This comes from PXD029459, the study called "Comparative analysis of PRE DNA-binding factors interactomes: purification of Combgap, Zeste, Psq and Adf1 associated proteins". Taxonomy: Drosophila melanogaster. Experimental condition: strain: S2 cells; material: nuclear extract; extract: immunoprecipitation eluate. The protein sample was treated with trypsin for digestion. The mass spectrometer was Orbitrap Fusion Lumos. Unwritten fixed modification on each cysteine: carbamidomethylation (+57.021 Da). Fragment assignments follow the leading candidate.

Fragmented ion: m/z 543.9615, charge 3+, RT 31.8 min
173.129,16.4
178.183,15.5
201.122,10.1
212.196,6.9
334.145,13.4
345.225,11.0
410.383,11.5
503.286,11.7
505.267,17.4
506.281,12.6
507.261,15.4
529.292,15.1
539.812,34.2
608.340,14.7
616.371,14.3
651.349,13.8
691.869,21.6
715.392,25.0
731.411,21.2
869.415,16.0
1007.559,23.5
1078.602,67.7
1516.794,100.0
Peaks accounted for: 731.411 is y6, 1078.602 is y9, 539.812 is y9++, 608.340 is y10++, 715.392 is y12++, 1516.794 is y13, 201.122 is b2, 507.261 is b9++, 173.129 is a2
Interpretation: LSDVHPLHNIDLTR
Confidence: very likely
PTMs: none
Elemental formula: C71H116N22O22
Theoretical neutral mass: 1628.8635 Da
Precursor mass error: -0.5 ppm
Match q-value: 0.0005
Protein: GH08043p (Dmel\CG3223, Q9VHX2)
Taxon: Drosophila melanogaster
Precursor neutral mass: 1628.863 Da
Order not fixed by the main ion series: D3-V4, P6-H8, I10-R14